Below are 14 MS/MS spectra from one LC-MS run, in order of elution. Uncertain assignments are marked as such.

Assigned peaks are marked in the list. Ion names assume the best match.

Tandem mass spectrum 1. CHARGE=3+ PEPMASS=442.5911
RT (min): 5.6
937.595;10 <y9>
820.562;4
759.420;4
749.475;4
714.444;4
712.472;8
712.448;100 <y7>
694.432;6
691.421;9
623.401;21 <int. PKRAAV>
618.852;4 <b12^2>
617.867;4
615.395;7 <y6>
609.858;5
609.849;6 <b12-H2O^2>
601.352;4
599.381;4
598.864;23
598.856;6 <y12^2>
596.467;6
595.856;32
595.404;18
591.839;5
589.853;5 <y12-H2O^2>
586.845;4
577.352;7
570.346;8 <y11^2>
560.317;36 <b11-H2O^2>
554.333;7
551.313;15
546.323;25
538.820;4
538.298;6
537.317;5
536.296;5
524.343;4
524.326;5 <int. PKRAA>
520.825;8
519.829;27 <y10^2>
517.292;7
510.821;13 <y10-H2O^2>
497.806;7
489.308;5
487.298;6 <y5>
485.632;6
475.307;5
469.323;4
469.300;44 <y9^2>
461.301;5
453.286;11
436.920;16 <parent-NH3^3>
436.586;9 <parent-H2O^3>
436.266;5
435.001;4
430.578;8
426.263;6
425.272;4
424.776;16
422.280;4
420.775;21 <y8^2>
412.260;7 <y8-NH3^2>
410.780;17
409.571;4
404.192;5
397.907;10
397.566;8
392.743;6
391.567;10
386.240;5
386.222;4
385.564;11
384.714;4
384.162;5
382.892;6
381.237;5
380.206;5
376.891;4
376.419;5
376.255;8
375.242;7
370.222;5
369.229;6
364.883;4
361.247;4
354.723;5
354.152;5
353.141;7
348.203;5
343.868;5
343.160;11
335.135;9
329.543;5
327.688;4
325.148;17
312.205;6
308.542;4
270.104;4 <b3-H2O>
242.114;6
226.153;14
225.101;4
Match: EGTTPKPKRAAVA
Match confidence: high, 99%
Elemental formula: C57H100N18O18
Mass error: +3.9 ppm
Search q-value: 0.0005
Taxon: Mus musculus

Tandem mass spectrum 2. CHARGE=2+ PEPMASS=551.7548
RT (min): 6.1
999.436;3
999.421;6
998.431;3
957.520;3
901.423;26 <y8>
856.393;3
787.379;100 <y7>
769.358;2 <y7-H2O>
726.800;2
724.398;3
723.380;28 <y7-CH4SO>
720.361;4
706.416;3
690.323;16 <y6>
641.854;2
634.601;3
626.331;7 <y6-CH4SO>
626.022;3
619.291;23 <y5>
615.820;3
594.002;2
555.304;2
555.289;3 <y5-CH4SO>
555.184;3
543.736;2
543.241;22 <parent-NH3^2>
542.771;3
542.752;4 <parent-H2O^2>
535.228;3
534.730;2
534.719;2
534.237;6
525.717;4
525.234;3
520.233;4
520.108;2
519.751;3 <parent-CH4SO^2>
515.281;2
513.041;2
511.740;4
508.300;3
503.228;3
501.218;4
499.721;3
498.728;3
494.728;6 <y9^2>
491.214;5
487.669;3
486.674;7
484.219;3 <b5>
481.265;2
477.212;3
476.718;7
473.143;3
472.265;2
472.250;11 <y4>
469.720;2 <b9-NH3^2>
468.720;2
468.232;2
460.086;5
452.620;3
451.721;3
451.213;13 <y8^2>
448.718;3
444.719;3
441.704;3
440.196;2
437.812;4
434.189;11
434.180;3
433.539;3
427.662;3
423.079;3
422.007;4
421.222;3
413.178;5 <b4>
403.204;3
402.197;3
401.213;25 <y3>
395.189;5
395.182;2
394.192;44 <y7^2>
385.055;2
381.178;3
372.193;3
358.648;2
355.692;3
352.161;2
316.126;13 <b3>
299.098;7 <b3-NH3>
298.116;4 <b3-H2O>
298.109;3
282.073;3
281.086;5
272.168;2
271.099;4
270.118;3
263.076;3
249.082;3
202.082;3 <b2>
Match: NSNPAM[+15.9949]APRE
Match confidence: high, 99%
Elemental formula: C43H71N15O17S
Mass error: +7.0 ppm
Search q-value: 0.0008
Taxon: Mus musculus

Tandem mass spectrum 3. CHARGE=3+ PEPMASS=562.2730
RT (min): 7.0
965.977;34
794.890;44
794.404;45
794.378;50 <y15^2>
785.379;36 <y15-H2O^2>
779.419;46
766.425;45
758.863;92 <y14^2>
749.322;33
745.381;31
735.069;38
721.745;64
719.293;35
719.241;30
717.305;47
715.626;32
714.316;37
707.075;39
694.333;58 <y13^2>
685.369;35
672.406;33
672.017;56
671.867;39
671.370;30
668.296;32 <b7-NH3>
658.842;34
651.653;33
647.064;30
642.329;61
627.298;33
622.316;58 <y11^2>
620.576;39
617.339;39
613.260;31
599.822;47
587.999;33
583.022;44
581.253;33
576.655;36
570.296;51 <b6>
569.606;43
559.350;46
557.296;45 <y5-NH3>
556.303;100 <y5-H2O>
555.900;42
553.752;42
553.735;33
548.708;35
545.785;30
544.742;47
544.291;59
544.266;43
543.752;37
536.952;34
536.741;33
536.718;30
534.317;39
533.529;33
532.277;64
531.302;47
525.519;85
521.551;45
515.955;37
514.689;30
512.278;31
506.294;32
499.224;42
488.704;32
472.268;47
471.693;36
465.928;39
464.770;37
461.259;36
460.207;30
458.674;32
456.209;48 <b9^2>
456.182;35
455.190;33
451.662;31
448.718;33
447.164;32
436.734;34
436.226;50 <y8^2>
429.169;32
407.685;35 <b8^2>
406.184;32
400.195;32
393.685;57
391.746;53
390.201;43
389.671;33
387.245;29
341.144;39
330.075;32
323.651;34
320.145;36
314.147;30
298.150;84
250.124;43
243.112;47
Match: PAEGSKDEPAEQGELK
Match confidence: fairly high, 90%
Elemental formula: C70H113N19O29
Mass error: +1.2 ppm
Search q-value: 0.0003
Taxon: Mus musculus

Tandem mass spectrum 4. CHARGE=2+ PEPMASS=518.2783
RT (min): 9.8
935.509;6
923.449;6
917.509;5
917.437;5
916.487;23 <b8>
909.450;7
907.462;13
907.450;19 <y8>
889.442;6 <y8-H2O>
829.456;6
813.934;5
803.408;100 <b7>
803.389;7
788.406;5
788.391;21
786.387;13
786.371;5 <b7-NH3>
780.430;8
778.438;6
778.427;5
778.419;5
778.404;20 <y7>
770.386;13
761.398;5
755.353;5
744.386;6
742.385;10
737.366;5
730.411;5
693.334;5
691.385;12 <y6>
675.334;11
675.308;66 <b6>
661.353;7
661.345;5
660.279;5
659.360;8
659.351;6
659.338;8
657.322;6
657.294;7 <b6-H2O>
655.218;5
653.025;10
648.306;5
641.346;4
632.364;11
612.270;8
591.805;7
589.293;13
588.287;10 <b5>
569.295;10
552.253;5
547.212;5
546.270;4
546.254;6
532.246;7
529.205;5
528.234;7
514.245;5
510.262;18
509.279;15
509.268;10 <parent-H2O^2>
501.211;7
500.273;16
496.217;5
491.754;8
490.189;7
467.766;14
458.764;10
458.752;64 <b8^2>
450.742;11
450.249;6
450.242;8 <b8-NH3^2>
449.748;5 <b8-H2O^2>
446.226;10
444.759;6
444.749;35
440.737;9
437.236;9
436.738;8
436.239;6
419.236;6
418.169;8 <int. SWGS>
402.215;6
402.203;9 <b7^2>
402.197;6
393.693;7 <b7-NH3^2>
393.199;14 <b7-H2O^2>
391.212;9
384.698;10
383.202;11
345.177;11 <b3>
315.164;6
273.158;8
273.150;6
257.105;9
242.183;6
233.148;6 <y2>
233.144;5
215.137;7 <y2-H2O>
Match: KESWGSKIT
Match confidence: high, 99%
Elemental formula: C46H74N12O15
Mass error: +2.3 ppm
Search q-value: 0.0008
Taxon: Mus musculus

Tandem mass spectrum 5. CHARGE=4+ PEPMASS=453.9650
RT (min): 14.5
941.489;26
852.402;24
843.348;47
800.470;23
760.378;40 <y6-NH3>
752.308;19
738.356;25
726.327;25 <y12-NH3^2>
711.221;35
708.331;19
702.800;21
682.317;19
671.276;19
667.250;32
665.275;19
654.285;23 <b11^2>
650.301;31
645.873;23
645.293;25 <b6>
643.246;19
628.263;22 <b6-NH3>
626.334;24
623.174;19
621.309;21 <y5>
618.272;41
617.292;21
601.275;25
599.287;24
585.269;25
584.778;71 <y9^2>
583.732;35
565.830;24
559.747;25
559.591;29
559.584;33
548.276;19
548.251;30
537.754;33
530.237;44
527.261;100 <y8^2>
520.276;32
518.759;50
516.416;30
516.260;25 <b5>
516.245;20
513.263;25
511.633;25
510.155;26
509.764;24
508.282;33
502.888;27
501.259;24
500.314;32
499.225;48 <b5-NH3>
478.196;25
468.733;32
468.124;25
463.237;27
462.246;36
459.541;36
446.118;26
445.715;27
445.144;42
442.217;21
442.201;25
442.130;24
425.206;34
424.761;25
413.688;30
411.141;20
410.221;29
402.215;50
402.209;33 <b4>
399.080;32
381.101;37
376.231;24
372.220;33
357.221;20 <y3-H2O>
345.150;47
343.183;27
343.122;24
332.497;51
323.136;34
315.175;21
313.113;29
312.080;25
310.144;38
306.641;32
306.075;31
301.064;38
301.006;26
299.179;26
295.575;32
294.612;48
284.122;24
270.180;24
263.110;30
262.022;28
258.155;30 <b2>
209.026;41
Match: TRSGNEDEFRDMVTR
Match confidence: high, 99%
Elemental formula: C72H117N25O28S
Mass error: +4.9 ppm
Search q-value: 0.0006

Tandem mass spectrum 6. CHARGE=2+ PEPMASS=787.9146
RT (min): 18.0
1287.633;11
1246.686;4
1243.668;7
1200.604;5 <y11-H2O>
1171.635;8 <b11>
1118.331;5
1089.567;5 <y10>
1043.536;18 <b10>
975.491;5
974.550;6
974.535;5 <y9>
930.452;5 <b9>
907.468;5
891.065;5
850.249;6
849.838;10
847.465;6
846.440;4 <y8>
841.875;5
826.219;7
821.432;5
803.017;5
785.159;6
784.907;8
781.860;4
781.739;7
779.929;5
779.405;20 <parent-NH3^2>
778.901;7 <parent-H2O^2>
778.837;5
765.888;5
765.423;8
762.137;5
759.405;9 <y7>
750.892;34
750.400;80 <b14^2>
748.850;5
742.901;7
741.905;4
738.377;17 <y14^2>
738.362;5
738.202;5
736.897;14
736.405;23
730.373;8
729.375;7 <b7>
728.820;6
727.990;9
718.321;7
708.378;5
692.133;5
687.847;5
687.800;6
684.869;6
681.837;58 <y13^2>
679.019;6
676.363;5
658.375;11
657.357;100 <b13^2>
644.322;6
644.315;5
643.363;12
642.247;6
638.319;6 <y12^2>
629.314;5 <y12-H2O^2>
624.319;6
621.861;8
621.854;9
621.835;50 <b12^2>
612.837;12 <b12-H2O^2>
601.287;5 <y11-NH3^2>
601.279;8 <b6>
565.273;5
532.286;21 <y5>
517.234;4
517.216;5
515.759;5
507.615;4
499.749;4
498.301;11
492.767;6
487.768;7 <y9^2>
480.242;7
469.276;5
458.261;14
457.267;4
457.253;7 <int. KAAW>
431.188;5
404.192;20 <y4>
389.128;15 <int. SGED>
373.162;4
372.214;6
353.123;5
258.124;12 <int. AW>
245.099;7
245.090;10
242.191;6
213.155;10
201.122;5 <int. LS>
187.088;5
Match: VLSGEDKSNIKAAWG
Match confidence: high, 99%
Elemental formula: C69H111N19O23
Mass error: +2.9 ppm
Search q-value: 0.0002

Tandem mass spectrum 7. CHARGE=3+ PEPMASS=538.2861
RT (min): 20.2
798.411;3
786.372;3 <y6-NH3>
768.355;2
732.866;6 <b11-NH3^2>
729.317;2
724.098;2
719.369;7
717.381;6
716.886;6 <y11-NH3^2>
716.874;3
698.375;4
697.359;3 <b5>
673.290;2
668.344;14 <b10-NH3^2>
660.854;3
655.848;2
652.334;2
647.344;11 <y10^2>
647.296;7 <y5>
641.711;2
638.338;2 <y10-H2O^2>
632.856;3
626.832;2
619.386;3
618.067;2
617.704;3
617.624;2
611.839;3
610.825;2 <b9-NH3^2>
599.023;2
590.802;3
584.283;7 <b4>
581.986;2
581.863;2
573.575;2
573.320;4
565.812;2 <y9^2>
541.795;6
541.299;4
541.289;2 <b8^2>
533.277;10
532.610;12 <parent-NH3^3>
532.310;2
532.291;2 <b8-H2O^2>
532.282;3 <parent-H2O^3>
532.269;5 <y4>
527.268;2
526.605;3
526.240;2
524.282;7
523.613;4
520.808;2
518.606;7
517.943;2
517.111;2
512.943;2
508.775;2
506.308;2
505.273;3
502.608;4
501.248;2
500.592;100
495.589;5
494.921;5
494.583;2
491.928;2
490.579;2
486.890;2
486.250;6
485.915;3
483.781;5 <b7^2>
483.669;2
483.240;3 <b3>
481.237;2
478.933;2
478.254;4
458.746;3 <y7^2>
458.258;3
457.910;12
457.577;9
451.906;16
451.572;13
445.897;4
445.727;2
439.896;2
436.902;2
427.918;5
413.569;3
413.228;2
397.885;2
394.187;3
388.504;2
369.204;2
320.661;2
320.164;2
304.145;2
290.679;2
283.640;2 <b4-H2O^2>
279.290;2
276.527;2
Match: YRYTLLRDRDEL
Match confidence: high, 99%
Elemental formula: C71H113N21O22
Mass error: -0.3 ppm
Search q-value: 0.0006
Taxon: Mus musculus

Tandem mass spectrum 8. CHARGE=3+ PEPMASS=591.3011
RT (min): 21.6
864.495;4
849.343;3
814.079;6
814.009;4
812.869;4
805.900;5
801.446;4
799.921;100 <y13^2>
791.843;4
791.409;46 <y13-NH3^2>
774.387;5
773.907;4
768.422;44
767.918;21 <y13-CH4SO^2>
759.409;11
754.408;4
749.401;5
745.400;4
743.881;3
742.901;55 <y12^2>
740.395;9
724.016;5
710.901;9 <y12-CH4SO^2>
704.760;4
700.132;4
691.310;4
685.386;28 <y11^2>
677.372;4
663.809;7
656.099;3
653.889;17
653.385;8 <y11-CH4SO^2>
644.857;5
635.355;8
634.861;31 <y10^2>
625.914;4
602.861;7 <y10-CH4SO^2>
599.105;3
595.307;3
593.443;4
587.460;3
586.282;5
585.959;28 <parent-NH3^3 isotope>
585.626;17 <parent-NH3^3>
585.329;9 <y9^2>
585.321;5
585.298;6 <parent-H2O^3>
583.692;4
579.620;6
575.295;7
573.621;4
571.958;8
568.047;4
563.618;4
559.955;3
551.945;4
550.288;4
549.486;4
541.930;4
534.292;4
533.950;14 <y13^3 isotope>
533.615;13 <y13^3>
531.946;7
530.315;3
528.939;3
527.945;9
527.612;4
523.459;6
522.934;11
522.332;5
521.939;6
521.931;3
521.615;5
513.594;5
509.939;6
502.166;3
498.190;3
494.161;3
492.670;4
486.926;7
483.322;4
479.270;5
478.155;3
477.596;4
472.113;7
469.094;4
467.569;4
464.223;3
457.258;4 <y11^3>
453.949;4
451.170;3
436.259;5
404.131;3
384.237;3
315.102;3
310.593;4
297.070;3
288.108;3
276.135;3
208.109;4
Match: [+42.0106]-MNDTVTIRTRKFM[+15.9949]T
Match confidence: low, 45%
Not ruled out: [+42.0106]-MNDTVTLRTRKFM[+15.9949]T - low, 45%
These differ only by I and L, which have the same mass.

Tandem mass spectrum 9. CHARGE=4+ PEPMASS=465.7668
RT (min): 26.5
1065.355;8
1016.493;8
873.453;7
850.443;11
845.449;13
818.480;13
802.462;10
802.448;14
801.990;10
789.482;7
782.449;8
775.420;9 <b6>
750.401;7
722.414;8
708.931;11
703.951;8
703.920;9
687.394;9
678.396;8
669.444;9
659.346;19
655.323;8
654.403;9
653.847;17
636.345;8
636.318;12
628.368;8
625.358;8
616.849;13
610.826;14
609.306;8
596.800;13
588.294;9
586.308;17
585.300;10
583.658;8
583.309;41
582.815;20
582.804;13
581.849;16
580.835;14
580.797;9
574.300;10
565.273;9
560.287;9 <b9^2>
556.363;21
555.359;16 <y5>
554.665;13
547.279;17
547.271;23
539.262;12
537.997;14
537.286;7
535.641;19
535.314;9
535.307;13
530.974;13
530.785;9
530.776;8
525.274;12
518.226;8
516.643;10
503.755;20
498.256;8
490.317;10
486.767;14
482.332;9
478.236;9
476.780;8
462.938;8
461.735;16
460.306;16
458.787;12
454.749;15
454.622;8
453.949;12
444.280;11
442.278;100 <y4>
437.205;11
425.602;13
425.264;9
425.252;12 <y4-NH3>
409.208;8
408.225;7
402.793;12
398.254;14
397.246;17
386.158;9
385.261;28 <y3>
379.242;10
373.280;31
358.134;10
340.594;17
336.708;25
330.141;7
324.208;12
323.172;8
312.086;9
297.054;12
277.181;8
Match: IPSYKWKTDSVIGPIR
Match confidence: fairly high, 90%
Elemental formula: C87H138N22O23
Mass error: +4.1 ppm
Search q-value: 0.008
Taxon: Mus musculus

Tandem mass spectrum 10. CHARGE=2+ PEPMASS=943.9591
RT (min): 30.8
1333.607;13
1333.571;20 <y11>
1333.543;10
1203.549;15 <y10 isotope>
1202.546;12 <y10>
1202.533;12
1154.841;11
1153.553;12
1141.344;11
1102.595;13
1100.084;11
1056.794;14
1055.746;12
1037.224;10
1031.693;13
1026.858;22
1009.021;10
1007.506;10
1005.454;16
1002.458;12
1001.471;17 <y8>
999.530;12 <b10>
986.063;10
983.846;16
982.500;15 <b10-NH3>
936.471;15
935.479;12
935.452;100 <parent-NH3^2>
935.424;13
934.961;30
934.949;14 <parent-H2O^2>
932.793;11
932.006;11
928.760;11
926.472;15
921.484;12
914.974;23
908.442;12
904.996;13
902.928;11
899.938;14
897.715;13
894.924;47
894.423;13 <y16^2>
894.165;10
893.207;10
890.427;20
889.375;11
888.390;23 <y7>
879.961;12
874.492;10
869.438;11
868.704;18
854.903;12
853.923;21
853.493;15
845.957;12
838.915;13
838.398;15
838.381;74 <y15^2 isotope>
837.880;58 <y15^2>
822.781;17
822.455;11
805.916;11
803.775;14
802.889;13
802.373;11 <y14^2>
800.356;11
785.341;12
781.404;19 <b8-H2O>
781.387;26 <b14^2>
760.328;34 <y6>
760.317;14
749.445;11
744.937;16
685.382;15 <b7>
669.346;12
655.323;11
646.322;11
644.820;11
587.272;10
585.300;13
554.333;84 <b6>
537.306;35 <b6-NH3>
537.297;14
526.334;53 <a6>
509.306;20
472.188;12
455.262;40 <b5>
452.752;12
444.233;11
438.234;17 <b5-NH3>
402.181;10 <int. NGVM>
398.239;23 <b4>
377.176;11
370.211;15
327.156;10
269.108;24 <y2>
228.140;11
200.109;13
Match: VLANGVMNSLQDRYGSY
Match confidence: high, 99%
Elemental formula: C81H127N23O27S
Mass error: +2.3 ppm
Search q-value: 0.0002
Taxon: Mus musculus

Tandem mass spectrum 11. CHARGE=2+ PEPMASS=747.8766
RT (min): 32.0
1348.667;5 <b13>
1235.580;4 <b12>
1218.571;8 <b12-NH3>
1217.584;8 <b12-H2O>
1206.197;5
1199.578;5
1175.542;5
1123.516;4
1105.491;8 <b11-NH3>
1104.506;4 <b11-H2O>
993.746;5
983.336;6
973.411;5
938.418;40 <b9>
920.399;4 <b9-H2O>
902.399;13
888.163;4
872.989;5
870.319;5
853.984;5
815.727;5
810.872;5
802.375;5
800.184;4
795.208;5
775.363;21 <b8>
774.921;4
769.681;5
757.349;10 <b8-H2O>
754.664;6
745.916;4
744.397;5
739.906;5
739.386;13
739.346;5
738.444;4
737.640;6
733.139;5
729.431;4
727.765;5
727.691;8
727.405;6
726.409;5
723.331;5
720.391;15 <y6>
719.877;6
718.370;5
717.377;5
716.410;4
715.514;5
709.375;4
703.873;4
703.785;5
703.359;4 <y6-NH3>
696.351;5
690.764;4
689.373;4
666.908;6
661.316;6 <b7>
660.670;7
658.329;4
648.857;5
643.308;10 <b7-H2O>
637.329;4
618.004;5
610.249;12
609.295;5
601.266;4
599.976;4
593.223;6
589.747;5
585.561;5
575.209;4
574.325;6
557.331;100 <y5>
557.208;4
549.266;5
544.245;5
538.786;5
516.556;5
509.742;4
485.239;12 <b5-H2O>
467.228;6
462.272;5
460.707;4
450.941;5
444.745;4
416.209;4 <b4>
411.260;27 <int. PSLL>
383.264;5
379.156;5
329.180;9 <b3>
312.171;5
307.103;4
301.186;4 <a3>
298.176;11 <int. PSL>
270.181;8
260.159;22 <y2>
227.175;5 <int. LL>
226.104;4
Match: NTLSSGTNYPSLLQ
Match confidence: high, 99%
Elemental formula: C64H103N17O24
Mass error: +1.6 ppm
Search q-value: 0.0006
Taxon: Mus musculus

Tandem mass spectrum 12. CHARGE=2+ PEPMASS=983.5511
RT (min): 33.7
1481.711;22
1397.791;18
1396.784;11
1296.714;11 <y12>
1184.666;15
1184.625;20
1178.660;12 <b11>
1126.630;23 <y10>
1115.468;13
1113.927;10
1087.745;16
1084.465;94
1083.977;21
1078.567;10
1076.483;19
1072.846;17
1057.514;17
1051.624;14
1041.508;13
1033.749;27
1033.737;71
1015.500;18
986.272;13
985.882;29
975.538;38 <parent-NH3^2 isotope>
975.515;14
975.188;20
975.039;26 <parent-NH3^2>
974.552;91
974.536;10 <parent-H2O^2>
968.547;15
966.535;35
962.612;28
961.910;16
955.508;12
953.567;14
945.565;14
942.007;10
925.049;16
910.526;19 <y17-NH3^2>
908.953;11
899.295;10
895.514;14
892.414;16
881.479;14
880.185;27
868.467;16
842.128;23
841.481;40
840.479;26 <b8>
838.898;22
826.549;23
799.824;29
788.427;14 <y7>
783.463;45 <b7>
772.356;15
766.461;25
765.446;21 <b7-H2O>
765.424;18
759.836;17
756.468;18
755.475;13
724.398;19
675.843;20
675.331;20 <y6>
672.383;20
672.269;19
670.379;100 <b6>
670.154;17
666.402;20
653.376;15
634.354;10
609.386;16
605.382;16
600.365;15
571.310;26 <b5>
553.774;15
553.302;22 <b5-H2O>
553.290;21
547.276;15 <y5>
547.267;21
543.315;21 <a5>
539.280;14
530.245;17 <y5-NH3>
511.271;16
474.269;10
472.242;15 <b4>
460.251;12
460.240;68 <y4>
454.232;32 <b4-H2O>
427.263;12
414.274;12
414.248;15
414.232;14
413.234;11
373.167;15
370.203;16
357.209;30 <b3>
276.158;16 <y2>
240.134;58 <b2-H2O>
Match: EKVDVVLGPIQLQSPSKE
Match confidence: high, 99%
Elemental formula: C87H148N22O29
Mass error: +4.8 ppm
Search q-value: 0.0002
Taxon: Mus musculus

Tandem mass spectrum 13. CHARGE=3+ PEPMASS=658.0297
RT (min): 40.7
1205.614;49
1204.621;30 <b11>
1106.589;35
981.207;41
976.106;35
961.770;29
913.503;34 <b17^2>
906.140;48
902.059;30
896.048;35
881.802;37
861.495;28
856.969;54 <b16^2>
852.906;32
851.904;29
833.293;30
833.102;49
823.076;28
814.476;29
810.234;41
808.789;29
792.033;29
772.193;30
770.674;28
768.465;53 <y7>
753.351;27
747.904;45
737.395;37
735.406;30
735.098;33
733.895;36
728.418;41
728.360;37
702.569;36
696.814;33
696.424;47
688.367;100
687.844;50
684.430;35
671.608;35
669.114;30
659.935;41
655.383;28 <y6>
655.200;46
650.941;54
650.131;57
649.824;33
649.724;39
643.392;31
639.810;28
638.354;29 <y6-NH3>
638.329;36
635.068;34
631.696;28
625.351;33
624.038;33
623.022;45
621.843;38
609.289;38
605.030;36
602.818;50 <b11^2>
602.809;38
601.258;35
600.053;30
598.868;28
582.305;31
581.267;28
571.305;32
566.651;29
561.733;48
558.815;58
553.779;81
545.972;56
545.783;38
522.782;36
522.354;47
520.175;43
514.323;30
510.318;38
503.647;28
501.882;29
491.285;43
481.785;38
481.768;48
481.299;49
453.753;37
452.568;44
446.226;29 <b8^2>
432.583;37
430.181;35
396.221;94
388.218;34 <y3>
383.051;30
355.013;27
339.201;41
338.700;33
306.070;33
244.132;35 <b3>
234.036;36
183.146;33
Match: VGSYQEKVDVVLGPIQLQ
Match confidence: fairly high, 90%
Elemental formula: C89H146N22O28
Mass error: -0.2 ppm
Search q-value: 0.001
Taxon: Mus musculus

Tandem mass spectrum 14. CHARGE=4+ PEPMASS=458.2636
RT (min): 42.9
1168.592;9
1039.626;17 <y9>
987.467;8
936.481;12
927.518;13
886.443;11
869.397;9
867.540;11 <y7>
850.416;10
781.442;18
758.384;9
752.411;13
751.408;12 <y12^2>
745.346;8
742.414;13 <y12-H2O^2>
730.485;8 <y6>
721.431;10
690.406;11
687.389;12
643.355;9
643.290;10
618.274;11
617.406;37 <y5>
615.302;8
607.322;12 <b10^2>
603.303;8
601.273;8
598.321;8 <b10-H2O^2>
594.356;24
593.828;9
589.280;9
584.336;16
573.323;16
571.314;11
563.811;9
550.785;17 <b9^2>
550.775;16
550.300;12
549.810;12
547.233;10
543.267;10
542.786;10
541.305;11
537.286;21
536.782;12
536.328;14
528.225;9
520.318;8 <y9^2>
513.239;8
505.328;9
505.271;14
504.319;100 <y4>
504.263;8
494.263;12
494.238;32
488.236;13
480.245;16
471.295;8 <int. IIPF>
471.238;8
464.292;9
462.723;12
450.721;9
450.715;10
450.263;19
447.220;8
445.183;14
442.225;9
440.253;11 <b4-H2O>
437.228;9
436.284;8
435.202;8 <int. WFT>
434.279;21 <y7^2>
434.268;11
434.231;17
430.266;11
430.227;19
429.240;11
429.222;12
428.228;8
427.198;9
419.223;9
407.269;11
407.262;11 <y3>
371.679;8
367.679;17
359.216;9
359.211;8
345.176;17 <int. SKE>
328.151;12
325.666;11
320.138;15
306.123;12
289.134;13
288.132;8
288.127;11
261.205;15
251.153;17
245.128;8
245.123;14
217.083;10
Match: ISKEWFTAHIIPFLK
Match confidence: high, 99%
Elemental formula: C91H136N20O20
Mass error: +0.7 ppm
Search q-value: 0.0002
Taxon: Mus musculus

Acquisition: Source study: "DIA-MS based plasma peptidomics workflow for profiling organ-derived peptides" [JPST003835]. The biological material was derived from Mus musculus. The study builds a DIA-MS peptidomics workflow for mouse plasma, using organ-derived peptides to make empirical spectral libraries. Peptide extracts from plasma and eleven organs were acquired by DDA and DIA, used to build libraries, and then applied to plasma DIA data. The sample: material: pancreas; extract: endogenous peptide extract. The analysis was done without digesting the sample with a protease. Mass spectrometer: timsTOF HT.